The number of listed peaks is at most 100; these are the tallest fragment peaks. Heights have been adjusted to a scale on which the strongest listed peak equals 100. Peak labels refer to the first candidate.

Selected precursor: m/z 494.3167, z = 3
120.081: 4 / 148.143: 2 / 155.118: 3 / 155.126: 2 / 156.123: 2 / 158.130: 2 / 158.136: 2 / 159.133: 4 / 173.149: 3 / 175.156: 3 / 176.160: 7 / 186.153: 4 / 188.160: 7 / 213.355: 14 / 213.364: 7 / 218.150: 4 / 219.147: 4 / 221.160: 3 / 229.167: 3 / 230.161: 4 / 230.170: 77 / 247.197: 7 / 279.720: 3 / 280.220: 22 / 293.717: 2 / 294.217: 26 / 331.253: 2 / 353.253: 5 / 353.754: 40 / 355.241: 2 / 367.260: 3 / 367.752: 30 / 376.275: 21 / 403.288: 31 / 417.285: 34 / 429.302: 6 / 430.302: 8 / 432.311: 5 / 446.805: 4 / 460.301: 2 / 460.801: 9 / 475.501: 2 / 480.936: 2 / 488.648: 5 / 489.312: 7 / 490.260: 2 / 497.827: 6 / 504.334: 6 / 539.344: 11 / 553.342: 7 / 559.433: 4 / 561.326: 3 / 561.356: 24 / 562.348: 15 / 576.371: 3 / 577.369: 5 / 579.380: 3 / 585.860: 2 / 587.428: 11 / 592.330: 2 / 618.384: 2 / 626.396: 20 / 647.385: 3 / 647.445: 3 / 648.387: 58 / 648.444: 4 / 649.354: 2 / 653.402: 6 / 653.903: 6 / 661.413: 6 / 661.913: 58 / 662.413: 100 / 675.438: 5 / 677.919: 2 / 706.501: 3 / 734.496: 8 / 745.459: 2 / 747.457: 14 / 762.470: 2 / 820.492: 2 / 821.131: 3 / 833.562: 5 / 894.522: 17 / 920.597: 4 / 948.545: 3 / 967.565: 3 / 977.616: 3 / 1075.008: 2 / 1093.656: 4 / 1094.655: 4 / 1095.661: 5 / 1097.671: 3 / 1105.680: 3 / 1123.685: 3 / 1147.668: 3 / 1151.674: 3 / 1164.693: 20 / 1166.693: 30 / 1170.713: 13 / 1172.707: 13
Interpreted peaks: 376.275 [y1+], 504.334 [y2+], 561.356 [y3+], 648.387 [y4+], 747.457 [y5+], 894.522 [y6+], 587.428 [b1+], 294.217 [b1++], 734.496 [b2+], 367.752 [b2++], 833.562 [b3+], 417.285 [b3++], 920.597 [b4+], 460.801 [b4++], 977.616 [b5+], 489.312 [b5++], 1105.680 [b6+], 553.342 [b6++], 559.433 [a1+], 706.501 [a2+], 488.648 [precursor-NH3+++], 120.081 [immonium F], 230.170 [whole tag]
Sequences that fit:
1. [TMT6plex]-K[TMT6plex]FVSGQK[TMT6plex] (prob. 99%)
Mods: a TMT 6/10/11-plex tag on the N-terminus, a TMT 6/10/11-plex tag on K1 and a TMT 6/10/11-plex tag on K7
Molecular formula: C60[13C]12H120N13[15N]3O16
Monoisotopic mass: 1479.9382 Da
Error: -6.7 ppm
Intensity explained: 38%
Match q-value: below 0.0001
Measured neutral mass: 1479.928 Da

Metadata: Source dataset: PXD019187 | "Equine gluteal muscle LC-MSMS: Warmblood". Taxon: Equus caballus. Sample details: strain: Warmblood; material: gluteus medius muscle; mixed groups: myofibrillar myopathy and control horses in one TMT10 set; extract: RIPA buffer protein extract, tryptic peptides. Proteolysis: trypsin. Acquisition instrument: Q Exactive HF.